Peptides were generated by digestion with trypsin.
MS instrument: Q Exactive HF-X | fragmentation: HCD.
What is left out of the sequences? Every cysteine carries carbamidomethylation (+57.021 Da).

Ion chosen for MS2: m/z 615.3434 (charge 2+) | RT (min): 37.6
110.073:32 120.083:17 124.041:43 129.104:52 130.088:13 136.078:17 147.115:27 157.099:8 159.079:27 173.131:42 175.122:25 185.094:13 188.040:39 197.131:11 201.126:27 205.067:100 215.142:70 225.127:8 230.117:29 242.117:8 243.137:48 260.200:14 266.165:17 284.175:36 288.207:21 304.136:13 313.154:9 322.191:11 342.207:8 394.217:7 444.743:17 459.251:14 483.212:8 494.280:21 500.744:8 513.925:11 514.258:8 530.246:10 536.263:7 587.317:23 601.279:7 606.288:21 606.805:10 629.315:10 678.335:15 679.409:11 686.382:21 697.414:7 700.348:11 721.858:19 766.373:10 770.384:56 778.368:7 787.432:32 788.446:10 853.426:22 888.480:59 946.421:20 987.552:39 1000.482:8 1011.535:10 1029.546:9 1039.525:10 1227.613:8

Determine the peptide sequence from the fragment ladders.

The precursor at m/z 615.3434 with charge 2+ has a neutral mass of 1228.672 Da.

From the C-terminus, the y series, with water plus one proton (19.018) as its origin:
y1 175.122: +156.104 = R
y2 322.191: +147.069 = F
y3 459.251: +137.060 = H
y4 587.317: +128.066 = Q
y5 686.382: +99.065 = V
y6 787.432: +101.050 = T
y7 888.480: +101.048 = T
y8 987.552: +99.072 = V
Gap from the last y ion to MH+: 242.13 = a gap consistent with E + L/I, or K + N

With a proton (1.007) as the starting point, the b ladder from the N-terminus reads:
b2 243.137: +242.130 = a gap consistent with E + L/I, or K + N
b3 342.207: +99.070 = V

Putting the steps together: <242.130>VTTVQHFR. This is not a full sequence.

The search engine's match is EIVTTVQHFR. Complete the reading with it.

EI accounts for the 242.130 gap (calc. 242.127).
Its calculated mass is 1228.656 Da, and the precursor gives 1228.672.

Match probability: 0.99
Fragment matches: 175.122 -> y1; 322.191 -> y2; 459.251 -> y3; 587.317 -> y4; 686.382 -> y5; 787.432 -> y6; 394.217 -> y6^2; 888.480 -> y7; 444.743 -> y7^2; 987.552 -> y8; 494.280 -> y8^2; 243.137 -> b2; 342.207 -> b3; 225.127 -> b2-H2O; 215.142 -> a2; 110.073 -> imm(H); 120.083 -> imm(F)